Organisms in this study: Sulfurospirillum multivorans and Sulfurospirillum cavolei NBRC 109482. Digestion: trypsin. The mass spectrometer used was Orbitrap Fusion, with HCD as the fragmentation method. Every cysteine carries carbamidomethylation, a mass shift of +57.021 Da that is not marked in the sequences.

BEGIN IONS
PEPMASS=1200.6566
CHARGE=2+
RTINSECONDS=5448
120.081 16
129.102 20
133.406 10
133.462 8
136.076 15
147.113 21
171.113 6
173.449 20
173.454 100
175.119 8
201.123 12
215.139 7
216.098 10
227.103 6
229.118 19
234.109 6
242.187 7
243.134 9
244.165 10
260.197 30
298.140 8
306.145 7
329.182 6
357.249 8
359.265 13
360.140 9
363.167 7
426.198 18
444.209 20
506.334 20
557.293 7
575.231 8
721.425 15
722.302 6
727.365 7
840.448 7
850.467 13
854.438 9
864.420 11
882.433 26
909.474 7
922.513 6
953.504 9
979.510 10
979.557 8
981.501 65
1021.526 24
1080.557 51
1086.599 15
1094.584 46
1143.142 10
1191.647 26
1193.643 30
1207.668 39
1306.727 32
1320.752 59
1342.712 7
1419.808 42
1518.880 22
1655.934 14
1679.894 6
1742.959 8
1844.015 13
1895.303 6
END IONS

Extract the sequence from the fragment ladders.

A precursor at m/z 1200.6566 with charge 2+ means a neutral mass of 2399.299 Da.

The y ions, taken from the C-terminus, build up from water plus a proton (19.018):
y1 147.113: +128.095 = K
y2 260.197: +113.084 = L/I
y3 359.265: +99.068 = V
y4 506.334: +147.069 = F
y6 721.425: +215.091 = perhaps N + T, or Q + S (order unknown)
y7 850.467: +129.042 = E
y8 979.510: +129.043 = E
y9 1080.557: +101.047 = T
y10 1193.643: +113.086 = L/I
y11 1306.727: +113.084 = L/I
y12 1419.808: +113.081 = L/I
y13 1518.880: +99.072 = V
y14 1655.934: +137.054 = H
y15 1742.959: +87.025 = S
y16 1844.015: +101.056 = T
Spacing between the final y ion and MH+: 556.29 = a stretch of undetermined residues

b series (read from the N-terminus; start 1.007, a proton):
b2 229.118: +228.111 = perhaps D + L/I, or E + V, or M + P (order unknown)
b4 444.209: +215.091 = perhaps N + T, or Q + S (order unknown)
b5 557.293: +113.084 = L/I
b? 882.433: +325.140 = a stretch of undetermined residues
b? 981.501: +99.068 = V
b? 1094.584: +113.083 = L/I
b? 1207.668: +113.084 = L/I
b? 1320.752: +113.084 = L/I
b? 1679.894: +359.142 = a stretch of undetermined residues

Reading, N- to C-terminus: <228.111><215.091>LTSHVLLLTEE<215.091>FVLK (unresolved stretches are given as masses). Mass does not tell L from I, so L stands for either.

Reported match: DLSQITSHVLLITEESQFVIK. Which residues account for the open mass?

228.111 Da is DL, whose residues add up to 228.111.
215.091 Da is SQ, whose residues add up to 215.091.
215.091 Da is SQ, whose residues add up to 215.091.
Peptide mass: 2399.295 Da (calculated).

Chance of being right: 0.99
Annotated peaks: y1 (147.113) | y2 (260.197) | y3 (359.265) | y4 (506.334) | y6 (721.425) | y7 (850.467) | y8 (979.510) | y9 (1080.557) | y10 (1193.643) | y11 (1306.727) | y12 (1419.808) | y13 (1518.880) | y14 (1655.934) | y15 (1742.959) | y16 (1844.015) | y16(2+) (922.513) | y19(2+) (1086.599) | y20(2+) (1143.142) | b2 (229.118) | b4 (444.209) | b5 (557.293) | b8 (882.433) | b9 (981.501) | b10 (1094.584) | b11 (1207.668) | b12 (1320.752) | b15 (1679.894) | b15(2+) (840.448) | b18(2+) (1021.526) | y1-H2O (129.102) | y2-H2O (242.187) | b3-H2O (298.140) | b4-H2O (426.198) | b7-H2O (727.365) | b8-H2O (864.420) | a2 (201.123) | a8 (854.438) | a9 (953.504) | parent-H2O(2+) (1191.647) | int. IT (215.139) | int. SQ (216.098) | int. LSQ (329.182) | int. TEE (360.140) | int. SQF (363.167) | imm. F (120.081)